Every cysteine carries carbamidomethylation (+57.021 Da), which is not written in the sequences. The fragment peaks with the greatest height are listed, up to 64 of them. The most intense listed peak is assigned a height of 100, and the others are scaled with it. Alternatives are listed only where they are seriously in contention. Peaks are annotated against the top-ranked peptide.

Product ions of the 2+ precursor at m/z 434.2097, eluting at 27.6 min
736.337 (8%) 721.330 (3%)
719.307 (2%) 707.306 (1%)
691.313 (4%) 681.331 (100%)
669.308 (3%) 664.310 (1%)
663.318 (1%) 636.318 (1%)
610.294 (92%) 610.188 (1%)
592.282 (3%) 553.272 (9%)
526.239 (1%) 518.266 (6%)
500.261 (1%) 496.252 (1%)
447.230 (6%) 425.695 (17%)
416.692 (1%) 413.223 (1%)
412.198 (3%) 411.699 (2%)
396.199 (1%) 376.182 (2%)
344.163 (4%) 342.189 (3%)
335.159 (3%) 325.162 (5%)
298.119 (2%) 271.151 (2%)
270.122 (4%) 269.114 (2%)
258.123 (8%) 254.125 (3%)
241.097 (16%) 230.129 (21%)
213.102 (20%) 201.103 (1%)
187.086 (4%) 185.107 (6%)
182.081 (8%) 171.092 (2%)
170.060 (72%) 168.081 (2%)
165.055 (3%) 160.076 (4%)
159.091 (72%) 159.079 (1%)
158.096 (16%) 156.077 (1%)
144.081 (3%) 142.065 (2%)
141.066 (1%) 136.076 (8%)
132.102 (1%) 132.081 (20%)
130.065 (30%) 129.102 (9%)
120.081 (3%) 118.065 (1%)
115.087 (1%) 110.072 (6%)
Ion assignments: 182.08 = y1, 269.11 = y2, 496.25 = y4, 553.27 = y5, 610.29 = y6, 681.33 = y7, 258.12 = b2, 592.28 = y6-18, 663.32 = y7-18, 664.31 = y7-17, 669.31 = b7-17, 335.16 = b7-17(2+), 230.13 = a2, 425.70 = parent-17(2+), 271.15 = internal-GGR, 342.19 = internal-AGGR, 136.08 = Y immonium, 159.09 = W immonium
Peptide call: WAGGRASY (secure, 99%)
Modifications: none | Calculated mass: 866.4035 Da | Intensity explained: 55% | Cleavages seen: 6 of 7 | Protein match: Heterogeneous nuclear ribonucleoprotein U (HNRNPU, Q00839) | Residues: 320-327 | Observed mass: 866.405 Da

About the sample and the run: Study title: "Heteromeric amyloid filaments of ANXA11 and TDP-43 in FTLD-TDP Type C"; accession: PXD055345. Source species: Homo sapiens. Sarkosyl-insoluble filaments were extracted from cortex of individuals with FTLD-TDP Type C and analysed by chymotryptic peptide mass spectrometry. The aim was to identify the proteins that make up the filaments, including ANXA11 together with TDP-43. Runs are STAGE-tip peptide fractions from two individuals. Sample conditions: material: prefrontal cortex, sarkosyl-insoluble filament extract; clinical group: FTLD-TDP type C; extract: sarkosyl-insoluble, chymotrypsin digest; fraction: 3. Digestion of the proteins employed chymotrypsin. Measured on Q Exactive Plus (HCD).